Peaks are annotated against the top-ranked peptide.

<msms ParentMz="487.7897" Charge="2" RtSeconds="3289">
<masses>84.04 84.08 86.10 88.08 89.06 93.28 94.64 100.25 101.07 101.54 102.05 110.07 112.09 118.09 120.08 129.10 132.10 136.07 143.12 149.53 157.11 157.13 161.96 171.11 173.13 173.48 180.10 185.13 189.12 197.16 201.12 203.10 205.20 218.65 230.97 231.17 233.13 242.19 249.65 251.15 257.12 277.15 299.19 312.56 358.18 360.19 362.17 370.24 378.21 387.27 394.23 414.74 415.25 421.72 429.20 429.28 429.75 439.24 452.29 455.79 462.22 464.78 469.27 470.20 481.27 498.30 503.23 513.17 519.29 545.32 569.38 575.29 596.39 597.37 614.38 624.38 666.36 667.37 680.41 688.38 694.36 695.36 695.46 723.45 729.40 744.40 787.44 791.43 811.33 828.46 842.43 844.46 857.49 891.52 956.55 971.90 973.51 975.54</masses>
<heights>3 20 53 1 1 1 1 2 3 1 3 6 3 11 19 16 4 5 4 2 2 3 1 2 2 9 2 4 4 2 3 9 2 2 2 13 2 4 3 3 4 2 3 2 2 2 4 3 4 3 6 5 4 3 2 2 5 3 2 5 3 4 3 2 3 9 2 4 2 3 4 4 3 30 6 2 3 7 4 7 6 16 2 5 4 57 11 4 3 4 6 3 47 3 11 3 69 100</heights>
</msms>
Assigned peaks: {"Q-NH3 immonium": 84.04, "K-NH3 immonium": 84.08, "L/I immonium": 86.10, "Q immonium": 101.07, "y_1": 118.09, "y_2": 231.17, "b_2": 242.19, "b_5^2+": 249.65, "int(GAQ)": 257.12, "b_6^2+": 299.19, "y_3-H2O": 360.19, "b_4": 370.24, "y_3": 378.21, "prec-CH4SO^2+": 455.79, "b_5-NH3": 481.27, "b_5": 498.30, "a_6": 569.38, "b_6": 597.37, "b_7-CH4SO": 680.41, "b_7": 744.40, "b_8": 857.49}
Match: KLGAQVM(ox)LV (0.99)
Modifications: oxidation on M7
Chemical formula: C43H79N11O12S
Theoretical neutral mass: 973.5630 Da
Share of listed intensity explained: 38%
Cleavages seen: 6 of 8
Protein match: ATP-dependent DNA helicase PIF1 (PIF1, Q9H611)
Residues: 476-484
Species: Homo sapiens

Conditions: The sample is from Homo sapiens. Sample details: run type: fraction series; strain: SK-N-MC expressing HLA-A*02:01; material: cells; health: Ewing sarcoma; treatment: untreated; extract: HLA class I peptides (bb7.2 immunoprecipitation); fraction: 3. The experiment did not involve protease digestion of the sample. Note that the instrument was Orbitrap Fusion.